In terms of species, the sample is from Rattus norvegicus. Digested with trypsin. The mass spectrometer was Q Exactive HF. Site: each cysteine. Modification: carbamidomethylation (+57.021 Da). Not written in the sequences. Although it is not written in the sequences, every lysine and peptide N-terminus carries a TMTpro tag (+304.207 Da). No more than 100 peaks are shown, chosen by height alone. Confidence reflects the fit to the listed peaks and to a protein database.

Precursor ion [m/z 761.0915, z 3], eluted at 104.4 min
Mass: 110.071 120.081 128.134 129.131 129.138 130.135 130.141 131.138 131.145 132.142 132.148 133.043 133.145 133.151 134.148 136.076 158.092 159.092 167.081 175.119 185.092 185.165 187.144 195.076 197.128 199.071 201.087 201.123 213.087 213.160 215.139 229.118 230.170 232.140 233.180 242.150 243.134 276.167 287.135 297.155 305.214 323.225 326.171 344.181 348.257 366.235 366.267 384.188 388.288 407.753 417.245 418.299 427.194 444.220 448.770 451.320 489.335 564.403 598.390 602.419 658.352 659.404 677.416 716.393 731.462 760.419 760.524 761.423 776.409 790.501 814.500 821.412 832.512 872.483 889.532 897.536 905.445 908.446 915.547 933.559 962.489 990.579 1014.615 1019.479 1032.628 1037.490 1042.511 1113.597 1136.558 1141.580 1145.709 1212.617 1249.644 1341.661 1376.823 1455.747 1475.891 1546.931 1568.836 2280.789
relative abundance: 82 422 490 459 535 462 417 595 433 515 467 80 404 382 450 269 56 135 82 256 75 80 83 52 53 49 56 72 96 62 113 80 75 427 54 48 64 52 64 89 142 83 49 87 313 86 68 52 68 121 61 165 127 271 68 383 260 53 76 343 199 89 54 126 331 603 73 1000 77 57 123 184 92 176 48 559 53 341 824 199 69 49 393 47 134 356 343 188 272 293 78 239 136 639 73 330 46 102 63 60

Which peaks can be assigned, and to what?
175.119: y1 +R, 232.140: y2 +G, 444.220: y4 +PD, 658.352: y6 +TL, 821.412: y7 +Y, 908.446: y8 +S, 1037.490: y9 +E, 1136.558: y10 +V, 1249.644: y11 +L, 418.299: b1 +L, 489.335: b2 +A, 602.419: b3 +L, 731.462: b4 +E, 832.512: b5 +T, 933.559: b6 +T, 1032.628: b7 +V, 1145.709: b8 +L, 158.092: y1-NH3, 427.194: y4-NH3, 1019.479: y9-H2O, 814.500: b5-H2O, 915.547: b6-H2O, 1014.615: b7-H2O, 185.092: int. PD-CO, 185.165: int. VL-CO, 187.144: int. TL-CO, 197.128: int. TL-H2O, 201.123: int. TV, 213.087: int. PD, 213.160: int. VL, 215.139: int. TL, 229.118: int. VE, 243.134: int. LE, 326.171: int. LPD, 344.181: int. LET, 136.076: immonium Y, 305.214: whole tag, 128.134: reporter, 129.131: reporter, 129.138: reporter, 130.135: reporter, 130.141: reporter, 131.138: reporter, 131.145: reporter, 132.142: reporter, 132.148: reporter, 133.145: reporter, 133.151: reporter, 134.148: reporter

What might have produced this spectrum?
LALETTVLVESYTLPDGR, probability 99%

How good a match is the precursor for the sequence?
Calc. m/z 761.0919, error -0.5 ppm.

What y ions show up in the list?
y1, y2, y4, y6, y7, y8, y9, y10 and y11.

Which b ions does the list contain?
b1, b2, b3, b4, b5, b6, b7 and b8.

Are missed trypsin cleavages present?
No site was missed.